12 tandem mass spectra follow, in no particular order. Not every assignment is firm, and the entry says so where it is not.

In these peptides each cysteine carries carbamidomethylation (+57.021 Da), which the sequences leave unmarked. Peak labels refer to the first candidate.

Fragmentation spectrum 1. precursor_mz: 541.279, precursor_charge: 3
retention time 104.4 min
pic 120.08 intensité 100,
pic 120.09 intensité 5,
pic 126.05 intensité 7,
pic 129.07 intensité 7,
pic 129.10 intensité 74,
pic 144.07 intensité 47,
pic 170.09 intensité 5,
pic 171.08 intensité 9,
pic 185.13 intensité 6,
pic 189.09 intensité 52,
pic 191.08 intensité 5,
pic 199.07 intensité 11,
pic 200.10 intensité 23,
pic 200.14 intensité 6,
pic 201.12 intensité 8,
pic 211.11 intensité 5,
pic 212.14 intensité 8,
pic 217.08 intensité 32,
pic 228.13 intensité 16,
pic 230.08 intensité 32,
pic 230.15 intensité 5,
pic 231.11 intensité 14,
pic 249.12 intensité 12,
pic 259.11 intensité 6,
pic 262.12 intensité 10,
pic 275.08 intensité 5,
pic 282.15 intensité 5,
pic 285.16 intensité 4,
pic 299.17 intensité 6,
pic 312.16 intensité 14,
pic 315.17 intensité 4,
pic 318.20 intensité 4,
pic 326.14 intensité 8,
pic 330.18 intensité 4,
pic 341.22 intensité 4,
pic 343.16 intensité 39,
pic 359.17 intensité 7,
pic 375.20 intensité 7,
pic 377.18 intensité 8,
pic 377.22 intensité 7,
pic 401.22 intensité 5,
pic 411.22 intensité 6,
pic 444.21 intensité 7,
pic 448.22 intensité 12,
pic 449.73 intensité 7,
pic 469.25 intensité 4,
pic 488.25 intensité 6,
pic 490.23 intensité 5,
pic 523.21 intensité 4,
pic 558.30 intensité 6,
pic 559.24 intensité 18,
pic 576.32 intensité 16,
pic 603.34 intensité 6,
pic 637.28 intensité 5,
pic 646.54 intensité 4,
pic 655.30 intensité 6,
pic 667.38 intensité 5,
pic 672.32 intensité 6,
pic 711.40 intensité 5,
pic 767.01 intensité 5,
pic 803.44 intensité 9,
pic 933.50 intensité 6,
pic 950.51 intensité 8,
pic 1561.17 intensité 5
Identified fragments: y4 at 448.22; y5 at 576.32; y7 at 803.44; y8 at 950.51; b2 at 230.15; b6 at 672.32; y5-H2O at 558.30; b2-H2O at 212.14; b6-NH3 at 655.30; int(FLN) at 375.20; immonium F at 120.08
Sequence: KTDPETFLNKGDTR
Assignment confidence: leaning, 70%
Runners-up: something else [doubtful, 30%]
Precursor neutral mass: 1620.815 Da

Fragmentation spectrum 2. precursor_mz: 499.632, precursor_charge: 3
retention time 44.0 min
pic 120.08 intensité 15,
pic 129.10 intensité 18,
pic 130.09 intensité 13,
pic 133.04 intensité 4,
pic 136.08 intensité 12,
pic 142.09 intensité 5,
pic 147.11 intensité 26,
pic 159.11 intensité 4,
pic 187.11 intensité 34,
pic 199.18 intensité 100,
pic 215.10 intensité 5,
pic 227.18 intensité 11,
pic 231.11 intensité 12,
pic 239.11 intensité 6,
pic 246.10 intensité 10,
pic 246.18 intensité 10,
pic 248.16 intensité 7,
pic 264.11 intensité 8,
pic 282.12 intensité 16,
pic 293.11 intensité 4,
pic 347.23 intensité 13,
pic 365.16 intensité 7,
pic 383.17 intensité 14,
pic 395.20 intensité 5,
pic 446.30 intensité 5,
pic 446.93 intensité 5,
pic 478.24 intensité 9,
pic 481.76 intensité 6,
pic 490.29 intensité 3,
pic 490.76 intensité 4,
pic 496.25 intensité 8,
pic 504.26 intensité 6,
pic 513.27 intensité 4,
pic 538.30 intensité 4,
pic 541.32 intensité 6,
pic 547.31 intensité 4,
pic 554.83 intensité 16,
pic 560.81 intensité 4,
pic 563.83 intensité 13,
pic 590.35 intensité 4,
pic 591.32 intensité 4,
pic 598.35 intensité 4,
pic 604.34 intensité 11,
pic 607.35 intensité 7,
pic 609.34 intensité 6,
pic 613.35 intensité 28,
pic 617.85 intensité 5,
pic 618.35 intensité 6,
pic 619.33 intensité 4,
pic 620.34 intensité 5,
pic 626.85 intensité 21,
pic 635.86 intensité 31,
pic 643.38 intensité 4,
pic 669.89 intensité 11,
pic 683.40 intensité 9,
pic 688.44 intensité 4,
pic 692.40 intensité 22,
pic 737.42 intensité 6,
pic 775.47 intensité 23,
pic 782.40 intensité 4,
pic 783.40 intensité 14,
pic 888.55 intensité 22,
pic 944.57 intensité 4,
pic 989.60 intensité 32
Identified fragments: y1 at 147.11; y2 at 246.18; y3 at 347.23; y4 at 446.30; y5 at 688.44; y6 at 775.47; y7 at 888.55; y8 at 989.60; y9 2+ at 563.83; y10 2+ at 607.35; y11 2+ at 635.86; y12 2+ at 692.40; b2 at 227.18; b6 at 609.34; y1-H2O at 129.10; y1-NH3 at 130.09; y9-H2O 2+ at 554.83; y10-H2O 2+ at 598.35; y11-H2O 2+ at 626.85; y12-H2O 2+ at 683.40; b6-H2O at 591.32; a2 at 199.18; int(HT) at 239.11; int(GSH-H2O) at 264.11; int(GSH) at 282.12; int(GSHT) at 383.17; int(IGSH) at 395.20
Sequence: LIGSHTISK(gg)VTVK
Assignment confidence: confident, 99%
Runners-up: n/a
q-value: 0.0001
Precursor neutral mass: 1495.874 Da
Stretches of unproven order: none

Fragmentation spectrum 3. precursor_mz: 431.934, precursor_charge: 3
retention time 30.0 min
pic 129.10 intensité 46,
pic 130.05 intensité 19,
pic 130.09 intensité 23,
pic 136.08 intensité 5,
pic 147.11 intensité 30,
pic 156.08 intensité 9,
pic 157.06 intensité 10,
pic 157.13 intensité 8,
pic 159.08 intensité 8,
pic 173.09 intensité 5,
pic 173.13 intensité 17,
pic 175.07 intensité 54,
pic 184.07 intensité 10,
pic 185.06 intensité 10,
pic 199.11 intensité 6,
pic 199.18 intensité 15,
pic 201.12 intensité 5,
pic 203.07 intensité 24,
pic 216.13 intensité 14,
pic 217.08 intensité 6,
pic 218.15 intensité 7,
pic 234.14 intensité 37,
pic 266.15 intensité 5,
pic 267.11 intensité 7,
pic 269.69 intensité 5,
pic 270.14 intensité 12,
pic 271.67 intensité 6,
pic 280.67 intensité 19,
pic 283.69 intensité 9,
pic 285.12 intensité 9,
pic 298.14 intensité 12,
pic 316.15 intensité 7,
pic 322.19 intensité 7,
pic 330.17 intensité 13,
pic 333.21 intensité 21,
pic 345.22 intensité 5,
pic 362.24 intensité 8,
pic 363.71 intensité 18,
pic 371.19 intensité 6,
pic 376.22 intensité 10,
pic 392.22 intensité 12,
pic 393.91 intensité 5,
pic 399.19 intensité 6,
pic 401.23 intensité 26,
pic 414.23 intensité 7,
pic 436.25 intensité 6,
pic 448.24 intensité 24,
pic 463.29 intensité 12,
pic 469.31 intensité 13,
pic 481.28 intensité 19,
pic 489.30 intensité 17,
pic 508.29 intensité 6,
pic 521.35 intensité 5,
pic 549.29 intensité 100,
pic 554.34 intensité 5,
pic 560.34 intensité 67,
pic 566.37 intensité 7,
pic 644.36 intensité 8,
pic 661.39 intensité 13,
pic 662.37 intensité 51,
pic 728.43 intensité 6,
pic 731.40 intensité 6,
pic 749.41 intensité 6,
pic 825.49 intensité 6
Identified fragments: y1 at 147.11; y3 at 362.24; y4 at 463.29; y5 at 560.34; y5 2+ at 280.67; y7 at 728.43; y8 at 825.49; b3 at 469.31; b4 at 566.37; b4 2+ at 283.69; y1-H2O at 129.10; y1-NH3 at 130.09; y5-H2O 2+ at 271.67; a2 at 199.18; int(PPA) at 266.15; int(APT) at 270.14; int(PTSK) at 414.23; int(K(gg)PPA) at 508.29
Sequence: LIK(gg)PPAPTSKK
Assignment confidence: fairly confident, 85%
Runners-up: something else [doubtful, 15%]
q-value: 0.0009
Precursor neutral mass: 1292.780 Da
Stretches of unproven order: L1-K3, P5-A6, S9-K10

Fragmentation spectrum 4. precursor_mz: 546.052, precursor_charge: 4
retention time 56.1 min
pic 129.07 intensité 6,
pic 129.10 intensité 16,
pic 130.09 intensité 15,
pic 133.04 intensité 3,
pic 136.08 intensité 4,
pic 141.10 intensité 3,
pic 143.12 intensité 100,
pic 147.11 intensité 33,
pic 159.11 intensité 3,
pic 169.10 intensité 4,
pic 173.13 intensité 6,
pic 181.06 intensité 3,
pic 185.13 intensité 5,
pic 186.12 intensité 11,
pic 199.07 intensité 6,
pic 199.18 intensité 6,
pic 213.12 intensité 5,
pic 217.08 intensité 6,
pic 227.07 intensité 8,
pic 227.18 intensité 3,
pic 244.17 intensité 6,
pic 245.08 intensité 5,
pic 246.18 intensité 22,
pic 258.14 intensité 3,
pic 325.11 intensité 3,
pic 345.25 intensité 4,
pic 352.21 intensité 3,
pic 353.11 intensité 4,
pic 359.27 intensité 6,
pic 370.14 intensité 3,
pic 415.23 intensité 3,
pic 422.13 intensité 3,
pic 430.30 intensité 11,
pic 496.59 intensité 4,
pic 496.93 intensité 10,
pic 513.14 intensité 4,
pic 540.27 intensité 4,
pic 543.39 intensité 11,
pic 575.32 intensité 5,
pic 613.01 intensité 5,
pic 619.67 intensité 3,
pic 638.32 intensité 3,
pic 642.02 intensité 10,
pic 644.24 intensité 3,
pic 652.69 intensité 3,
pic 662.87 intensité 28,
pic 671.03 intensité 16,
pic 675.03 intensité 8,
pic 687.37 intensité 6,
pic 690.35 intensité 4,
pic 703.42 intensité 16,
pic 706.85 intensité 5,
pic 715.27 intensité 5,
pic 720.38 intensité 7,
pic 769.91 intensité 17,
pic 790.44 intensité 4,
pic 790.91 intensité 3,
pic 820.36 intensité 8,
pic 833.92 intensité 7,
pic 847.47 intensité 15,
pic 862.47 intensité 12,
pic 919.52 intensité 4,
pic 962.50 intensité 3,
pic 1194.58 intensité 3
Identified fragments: y1 at 147.11; y2 at 246.18; y3 at 345.25; y3 2+ at 173.13; y11 2+ at 662.87; y12 2+ at 720.38; y13 2+ at 769.91; b13 2+ at 790.91; y1-H2O at 129.10; y1-NH3 at 130.09; immonium Y at 136.08
Sequence: LSSIK(gg)VDTRYTTTQQVVK
Assignment confidence: fairly confident, 90%
Runners-up: n/a
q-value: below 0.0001
Precursor neutral mass: 2180.179 Da
Stretches of unproven order: L1-K5, T8-T13

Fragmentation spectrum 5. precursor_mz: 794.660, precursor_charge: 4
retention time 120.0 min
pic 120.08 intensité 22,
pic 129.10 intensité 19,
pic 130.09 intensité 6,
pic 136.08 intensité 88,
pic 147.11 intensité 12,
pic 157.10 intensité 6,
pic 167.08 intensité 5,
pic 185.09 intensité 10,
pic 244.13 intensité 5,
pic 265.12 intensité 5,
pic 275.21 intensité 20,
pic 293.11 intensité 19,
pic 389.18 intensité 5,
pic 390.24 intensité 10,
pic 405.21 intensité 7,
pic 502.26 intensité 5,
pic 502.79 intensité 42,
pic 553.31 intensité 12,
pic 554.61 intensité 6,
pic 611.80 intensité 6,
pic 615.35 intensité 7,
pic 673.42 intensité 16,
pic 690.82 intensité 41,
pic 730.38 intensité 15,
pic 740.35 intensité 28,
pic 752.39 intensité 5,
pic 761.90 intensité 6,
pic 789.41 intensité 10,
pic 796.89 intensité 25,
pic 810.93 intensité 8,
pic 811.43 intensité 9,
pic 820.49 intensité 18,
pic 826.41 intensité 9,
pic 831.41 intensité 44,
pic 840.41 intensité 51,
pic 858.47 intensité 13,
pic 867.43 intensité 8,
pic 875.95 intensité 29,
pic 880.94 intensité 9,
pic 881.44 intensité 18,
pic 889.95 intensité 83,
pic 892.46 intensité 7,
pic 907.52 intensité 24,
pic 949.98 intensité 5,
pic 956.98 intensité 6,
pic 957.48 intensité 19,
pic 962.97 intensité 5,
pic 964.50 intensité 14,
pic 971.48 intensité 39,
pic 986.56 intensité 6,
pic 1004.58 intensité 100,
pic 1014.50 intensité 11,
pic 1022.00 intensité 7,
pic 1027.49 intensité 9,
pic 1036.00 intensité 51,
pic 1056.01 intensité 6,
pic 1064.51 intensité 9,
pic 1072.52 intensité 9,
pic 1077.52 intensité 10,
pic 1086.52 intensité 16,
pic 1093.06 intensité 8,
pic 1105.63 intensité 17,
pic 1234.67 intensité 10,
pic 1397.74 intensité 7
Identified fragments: no ion series assigned
Sequence: unassigned
Precursor neutral mass: 3174.611 Da

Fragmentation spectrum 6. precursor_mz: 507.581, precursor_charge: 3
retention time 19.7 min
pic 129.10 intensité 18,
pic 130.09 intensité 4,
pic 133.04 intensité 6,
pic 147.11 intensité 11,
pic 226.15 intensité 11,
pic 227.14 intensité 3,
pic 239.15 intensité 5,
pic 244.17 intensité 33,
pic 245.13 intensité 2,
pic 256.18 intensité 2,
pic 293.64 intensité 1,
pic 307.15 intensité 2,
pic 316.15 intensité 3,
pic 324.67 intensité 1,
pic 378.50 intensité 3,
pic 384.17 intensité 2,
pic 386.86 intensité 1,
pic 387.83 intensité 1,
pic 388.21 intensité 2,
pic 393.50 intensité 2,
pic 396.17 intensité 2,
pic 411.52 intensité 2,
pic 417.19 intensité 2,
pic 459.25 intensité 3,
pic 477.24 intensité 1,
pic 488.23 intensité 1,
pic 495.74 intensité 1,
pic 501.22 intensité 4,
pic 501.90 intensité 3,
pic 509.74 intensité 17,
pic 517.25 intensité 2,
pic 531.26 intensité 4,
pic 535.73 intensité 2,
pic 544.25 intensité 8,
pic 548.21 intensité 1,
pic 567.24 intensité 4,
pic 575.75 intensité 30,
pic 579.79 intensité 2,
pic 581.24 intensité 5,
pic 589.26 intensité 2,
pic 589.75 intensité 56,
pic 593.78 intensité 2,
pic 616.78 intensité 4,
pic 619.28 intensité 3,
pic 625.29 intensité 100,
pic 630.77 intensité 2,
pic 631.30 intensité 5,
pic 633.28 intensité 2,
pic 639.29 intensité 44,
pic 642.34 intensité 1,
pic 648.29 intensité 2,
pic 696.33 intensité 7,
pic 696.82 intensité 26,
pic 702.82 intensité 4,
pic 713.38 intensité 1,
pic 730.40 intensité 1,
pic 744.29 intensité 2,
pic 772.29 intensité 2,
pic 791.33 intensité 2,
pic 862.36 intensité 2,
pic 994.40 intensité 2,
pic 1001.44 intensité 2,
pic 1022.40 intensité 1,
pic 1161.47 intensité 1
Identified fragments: no ion series assigned
Sequence: unassigned
Precursor neutral mass: 1519.721 Da

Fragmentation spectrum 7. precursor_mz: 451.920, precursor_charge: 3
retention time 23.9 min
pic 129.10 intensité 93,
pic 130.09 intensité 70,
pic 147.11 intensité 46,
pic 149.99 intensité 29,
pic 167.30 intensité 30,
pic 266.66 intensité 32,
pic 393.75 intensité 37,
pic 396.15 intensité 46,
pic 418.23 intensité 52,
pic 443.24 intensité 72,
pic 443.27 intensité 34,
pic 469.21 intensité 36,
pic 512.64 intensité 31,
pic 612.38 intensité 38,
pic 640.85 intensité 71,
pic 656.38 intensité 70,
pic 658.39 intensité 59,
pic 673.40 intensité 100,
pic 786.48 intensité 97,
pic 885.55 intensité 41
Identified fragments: y1 at 147.11; y4 at 418.23; y6 at 673.40; y7 at 786.48; y7 2+ at 393.75; y8 at 885.55; y8 2+ at 443.27; b5 at 469.21; y1-H2O at 129.10; y1-NH3 at 130.09; y6-NH3 at 656.38
Sequence: GPQDAVLVRVGDK
Assignment confidence: fairly confident, 90%
Runners-up: n/a
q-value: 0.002
Precursor neutral mass: 1352.738 Da
Stretches of unproven order: G1-A5, V8-R9, V10-D12

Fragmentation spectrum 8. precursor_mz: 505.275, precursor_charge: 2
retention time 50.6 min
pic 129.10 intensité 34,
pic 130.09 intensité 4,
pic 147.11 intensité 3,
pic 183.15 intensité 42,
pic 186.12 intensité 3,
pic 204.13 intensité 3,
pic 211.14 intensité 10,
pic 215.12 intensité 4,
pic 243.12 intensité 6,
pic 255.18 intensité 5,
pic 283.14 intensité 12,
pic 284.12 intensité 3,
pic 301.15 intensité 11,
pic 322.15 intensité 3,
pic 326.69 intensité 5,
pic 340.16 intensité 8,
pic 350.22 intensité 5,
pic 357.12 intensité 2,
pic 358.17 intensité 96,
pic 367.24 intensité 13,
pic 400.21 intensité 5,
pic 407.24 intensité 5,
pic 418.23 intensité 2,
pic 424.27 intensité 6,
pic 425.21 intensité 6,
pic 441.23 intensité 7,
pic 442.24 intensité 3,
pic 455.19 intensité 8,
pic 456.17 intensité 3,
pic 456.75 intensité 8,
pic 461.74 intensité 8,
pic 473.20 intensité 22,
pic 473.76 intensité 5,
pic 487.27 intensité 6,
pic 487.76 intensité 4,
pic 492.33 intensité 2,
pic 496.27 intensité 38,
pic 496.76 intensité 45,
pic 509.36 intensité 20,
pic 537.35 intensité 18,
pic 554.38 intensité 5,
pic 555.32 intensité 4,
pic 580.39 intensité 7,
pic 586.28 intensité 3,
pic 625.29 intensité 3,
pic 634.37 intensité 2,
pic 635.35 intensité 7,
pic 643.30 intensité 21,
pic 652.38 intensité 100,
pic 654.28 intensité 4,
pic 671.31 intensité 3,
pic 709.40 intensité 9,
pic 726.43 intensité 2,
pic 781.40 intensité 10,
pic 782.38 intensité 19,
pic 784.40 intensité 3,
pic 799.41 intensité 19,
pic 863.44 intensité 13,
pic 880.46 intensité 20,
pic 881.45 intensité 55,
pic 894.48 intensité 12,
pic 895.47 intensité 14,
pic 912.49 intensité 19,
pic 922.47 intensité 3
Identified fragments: no ion series assigned
Sequence: not identified
Precursor neutral mass: 1008.535 Da

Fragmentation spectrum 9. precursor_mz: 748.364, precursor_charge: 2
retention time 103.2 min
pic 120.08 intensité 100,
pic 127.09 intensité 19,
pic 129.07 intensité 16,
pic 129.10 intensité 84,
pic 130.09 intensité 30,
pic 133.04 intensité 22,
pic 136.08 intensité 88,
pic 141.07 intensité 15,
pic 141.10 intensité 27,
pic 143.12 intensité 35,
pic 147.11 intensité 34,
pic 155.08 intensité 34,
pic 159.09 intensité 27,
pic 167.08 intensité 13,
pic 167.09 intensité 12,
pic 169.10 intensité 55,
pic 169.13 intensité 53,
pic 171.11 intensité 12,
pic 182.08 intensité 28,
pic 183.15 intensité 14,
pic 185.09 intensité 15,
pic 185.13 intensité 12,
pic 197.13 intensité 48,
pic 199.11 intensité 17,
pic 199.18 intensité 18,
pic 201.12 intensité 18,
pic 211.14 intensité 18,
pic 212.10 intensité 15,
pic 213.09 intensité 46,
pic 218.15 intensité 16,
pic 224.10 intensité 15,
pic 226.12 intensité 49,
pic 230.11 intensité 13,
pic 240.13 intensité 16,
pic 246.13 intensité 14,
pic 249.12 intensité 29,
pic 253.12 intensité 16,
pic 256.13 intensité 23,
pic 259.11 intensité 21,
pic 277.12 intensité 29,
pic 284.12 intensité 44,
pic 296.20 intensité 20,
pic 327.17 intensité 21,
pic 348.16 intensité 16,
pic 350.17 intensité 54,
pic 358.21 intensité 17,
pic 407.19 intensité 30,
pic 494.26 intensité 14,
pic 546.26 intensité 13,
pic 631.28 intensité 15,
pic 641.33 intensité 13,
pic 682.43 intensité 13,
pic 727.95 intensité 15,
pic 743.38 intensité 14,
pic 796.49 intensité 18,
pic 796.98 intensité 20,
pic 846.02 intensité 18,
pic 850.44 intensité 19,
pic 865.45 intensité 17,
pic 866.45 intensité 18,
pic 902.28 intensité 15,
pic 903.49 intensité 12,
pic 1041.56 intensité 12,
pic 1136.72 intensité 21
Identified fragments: y1 at 182.08; y2 at 253.12; y3 at 350.17; y4 at 407.19; y8 at 865.45; b2 at 277.12; b3 at 348.16; b6 at 631.28; b2-H2O at 259.11; a2 at 249.12; int(GPA) at 226.12; int(TGP) at 256.13; int(APD) at 284.12; int(TGPA) at 327.17; int(PLF) at 358.21; int(PDAPL) at 494.26; int(PDAPLF) at 641.33; immonium F at 120.08; immonium Y at 136.08; y8 13C at 866.45
Sequence: EFAPDAPLFTGPAY
Assignment confidence: leaning, 75%
Runners-up: something else [doubtful, 25%]
Precursor neutral mass: 1494.713 Da

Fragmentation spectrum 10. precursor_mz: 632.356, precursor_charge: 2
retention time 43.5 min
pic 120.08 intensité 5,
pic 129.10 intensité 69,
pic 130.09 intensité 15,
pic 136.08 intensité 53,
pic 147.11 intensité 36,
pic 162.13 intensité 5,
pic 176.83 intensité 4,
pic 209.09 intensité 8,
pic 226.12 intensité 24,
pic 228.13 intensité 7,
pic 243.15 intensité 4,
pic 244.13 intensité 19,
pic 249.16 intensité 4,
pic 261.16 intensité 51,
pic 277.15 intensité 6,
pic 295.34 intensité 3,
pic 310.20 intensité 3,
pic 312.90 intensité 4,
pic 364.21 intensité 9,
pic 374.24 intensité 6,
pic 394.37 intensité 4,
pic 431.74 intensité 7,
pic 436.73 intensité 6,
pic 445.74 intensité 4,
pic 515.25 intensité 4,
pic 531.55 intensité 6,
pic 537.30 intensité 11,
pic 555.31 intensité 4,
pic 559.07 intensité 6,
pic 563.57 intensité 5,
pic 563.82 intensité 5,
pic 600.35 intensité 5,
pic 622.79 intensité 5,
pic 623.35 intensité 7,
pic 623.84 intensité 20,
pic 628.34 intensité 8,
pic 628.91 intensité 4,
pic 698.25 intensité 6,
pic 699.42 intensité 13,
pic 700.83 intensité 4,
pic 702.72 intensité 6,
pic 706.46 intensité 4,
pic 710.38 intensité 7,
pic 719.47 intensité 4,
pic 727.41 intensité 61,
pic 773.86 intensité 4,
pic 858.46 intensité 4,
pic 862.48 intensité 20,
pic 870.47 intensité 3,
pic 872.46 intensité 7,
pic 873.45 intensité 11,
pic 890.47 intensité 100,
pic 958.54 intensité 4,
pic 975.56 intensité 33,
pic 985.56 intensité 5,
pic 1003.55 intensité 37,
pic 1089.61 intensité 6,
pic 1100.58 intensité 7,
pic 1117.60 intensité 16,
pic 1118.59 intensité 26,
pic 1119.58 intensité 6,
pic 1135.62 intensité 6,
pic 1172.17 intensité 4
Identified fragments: y1 at 147.11; y2 at 261.16; y3 at 374.24; y4 at 537.30; b4 at 515.25; b5 at 628.34; b6 at 727.41; b6 2+ at 364.21; b7 at 890.47; b7 2+ at 445.74; b8 at 1003.55; b9 at 1117.60; y1-H2O at 129.10; y1-NH3 at 130.09; y2-H2O at 243.15; y2-NH3 at 244.13; b6-NH3 at 710.38; b7-H2O at 872.46; b7-NH3 at 873.45; b7-H2O 2+ at 436.73; b9-NH3 at 1100.58; a5 at 600.35; a6 at 699.42; a7 at 862.48; a8 at 975.56; a9 at 1089.61; precursor-H2O 2+ at 623.35; precursor-NH3 2+ at 623.84; int(IN) at 228.13; int(YI-CO) at 249.16; int(YI) at 277.15; immonium Y at 136.08
Sequence: QTRELVYINK
Assignment confidence: fairly confident, 90%
Runners-up: n/a
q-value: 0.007
Precursor neutral mass: 1262.697 Da
Stretches of unproven order: Q1-E4

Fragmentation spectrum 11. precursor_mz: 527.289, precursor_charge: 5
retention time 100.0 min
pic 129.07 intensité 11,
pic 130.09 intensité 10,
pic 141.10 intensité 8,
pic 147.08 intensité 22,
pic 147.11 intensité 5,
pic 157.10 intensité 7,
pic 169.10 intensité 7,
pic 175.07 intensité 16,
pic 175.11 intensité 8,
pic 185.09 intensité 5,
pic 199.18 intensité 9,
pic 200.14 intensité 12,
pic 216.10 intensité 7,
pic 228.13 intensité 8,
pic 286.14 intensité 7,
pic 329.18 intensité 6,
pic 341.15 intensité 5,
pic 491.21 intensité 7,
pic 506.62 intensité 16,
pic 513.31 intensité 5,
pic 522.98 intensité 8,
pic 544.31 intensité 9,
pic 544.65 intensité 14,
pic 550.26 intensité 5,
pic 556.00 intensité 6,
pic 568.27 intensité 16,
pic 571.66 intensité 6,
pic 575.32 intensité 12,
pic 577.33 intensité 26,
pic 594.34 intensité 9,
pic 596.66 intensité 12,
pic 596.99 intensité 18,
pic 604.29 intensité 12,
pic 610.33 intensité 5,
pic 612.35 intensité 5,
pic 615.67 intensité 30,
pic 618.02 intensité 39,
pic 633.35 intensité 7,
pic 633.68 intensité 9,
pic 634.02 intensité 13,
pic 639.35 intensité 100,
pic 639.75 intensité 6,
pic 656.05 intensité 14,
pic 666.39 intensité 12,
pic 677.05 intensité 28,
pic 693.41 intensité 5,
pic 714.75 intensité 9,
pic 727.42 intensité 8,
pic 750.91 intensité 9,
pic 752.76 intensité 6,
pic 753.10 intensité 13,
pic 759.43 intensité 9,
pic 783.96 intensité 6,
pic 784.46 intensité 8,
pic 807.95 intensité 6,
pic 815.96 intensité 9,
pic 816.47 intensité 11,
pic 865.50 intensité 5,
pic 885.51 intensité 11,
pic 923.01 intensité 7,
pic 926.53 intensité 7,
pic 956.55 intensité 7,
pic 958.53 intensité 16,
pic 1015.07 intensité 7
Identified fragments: y1 at 147.11; y11 2+ at 666.39; y13 3+ at 506.62; y14 2+ at 815.96; y14 3+ at 544.31; y15 2+ at 865.50; y15 3+ at 577.33; y16 2+ at 923.01; y16 3+ at 615.67; y17 2+ at 958.53; y17 3+ at 639.35; y18 2+ at 1015.07; y18 3+ at 677.05; y19 3+ at 714.75; y20 3+ at 752.76; b2 at 175.07; b5 at 491.21; b6 at 604.29; y1-NH3 at 130.09; y2-H2O at 200.14; y13-NH3 2+ at 750.91; y14-CH4SO 2+ at 783.96; y17-CH4SO 2+ at 926.53; a2 at 147.08; int(TN) at 216.10; int(NL) at 228.13; int(ADV) at 286.14; int(TNL) at 329.18; y14 3+ 13C at 544.65; y20 3+ 13C at 753.10; y14-CH4SO 2+ 13C at 784.46; y14 2+ 13C at 816.47
Sequence: SSTTNLIADVLADTINRRRVAM(ox)AK
Assignment confidence: fairly confident, 90%
Runners-up: n/a
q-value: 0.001
Precursor neutral mass: 2631.409 Da
Stretches of unproven order: A12-D13, T14-A23

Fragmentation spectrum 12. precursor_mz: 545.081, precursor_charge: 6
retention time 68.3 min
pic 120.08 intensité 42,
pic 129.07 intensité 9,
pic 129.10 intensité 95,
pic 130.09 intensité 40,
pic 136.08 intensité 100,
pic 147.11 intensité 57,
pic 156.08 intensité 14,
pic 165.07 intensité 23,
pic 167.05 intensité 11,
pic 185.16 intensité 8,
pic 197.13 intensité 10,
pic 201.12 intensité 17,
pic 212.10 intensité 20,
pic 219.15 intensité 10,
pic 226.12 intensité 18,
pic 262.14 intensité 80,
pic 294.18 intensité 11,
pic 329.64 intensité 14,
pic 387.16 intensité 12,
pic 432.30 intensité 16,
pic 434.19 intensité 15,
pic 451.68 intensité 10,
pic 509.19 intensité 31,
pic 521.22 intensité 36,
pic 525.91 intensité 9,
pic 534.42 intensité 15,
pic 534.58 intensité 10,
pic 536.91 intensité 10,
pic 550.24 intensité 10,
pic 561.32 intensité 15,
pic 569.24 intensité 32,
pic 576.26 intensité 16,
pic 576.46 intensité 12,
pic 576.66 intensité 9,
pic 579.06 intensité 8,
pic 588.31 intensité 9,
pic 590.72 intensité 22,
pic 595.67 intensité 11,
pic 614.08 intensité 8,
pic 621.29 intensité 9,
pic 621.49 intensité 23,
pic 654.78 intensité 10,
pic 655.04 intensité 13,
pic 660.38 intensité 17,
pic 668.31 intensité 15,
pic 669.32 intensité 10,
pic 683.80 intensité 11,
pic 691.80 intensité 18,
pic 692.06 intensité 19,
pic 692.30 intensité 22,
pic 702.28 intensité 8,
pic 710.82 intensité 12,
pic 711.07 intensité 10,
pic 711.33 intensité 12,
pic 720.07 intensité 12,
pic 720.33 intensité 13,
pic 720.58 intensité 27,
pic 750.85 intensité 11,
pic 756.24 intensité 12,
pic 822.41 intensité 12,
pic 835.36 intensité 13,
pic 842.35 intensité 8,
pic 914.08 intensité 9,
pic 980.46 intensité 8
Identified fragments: y1 at 147.11; y2 at 262.14; y4 at 434.19; y5 at 521.22; y6 2+ at 329.64; y7 2+ at 387.16; y8 2+ at 451.68; y9 2+ at 509.19; y10 2+ at 590.72; y17 3+ at 702.28; y1-H2O at 129.10; y1-NH3 at 130.09; b2-CH4SO at 212.10; precursor-CH4SO 6+ at 534.42; int(ERFK) at 561.32; immonium F at 120.08; immonium Y at 136.08; precursor-CH4SO 6+ 13C at 534.58
Sequence: M(ox)QILVERFKPYCNFDKYDEDHSGDDK
Assignment confidence: fairly confident, 90%
Runners-up: n/a
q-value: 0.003
Precursor neutral mass: 3264.442 Da
Stretches of unproven order: M1-K9, P10-K16, G23-D24

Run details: Protease for the digest: trypsin. Mass spectrometer: Orbitrap Exploris 480. Fragmentation method: HCD.